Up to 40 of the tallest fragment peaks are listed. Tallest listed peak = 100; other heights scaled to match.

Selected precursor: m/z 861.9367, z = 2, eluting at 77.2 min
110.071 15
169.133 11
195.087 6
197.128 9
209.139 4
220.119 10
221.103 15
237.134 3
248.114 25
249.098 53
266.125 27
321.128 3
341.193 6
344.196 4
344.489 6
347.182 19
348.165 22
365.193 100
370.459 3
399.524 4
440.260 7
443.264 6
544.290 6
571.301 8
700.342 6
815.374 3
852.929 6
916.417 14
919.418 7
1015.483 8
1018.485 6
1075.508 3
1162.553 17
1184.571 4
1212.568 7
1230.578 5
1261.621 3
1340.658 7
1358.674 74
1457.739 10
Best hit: QHVPVFVTDEMVGHK (confidence 99%)
Modifications: none
Precursor error: +1.7 ppm
Share of listed intensity explained: 87%
Cleavages seen: 11 of 14
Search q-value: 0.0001
Measured neutral mass: 1721.859 Da
Residues the ladder does not order: Q1-H2, G13-K15
Matched peaks:
341.193 → y3
440.260 → y4
571.301 → y5
700.342 → y6
815.374 → y7
916.417 → y8
1015.483 → y9
1162.553 → y10
1261.621 → y11
1358.674 → y12
1457.739 → y13
266.125 → b2
365.193 → b3
1340.658 → y12-18
248.114 → b2-18
249.098 → b2-17
347.182 → b3-18
348.165 → b3-17
544.290 → b5-17
852.929 → prec-18^2
169.133 → VP-28 internal
195.087 → GH internal
197.128 → VP internal
209.139 → HV-28 internal
237.134 → HV internal
344.196 → PVF internal
443.264 → VPVF internal
110.071 → Imm-H

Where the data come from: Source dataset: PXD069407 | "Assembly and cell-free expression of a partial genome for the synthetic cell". Digested with trypsin. Spectra were acquired on Q Exactive.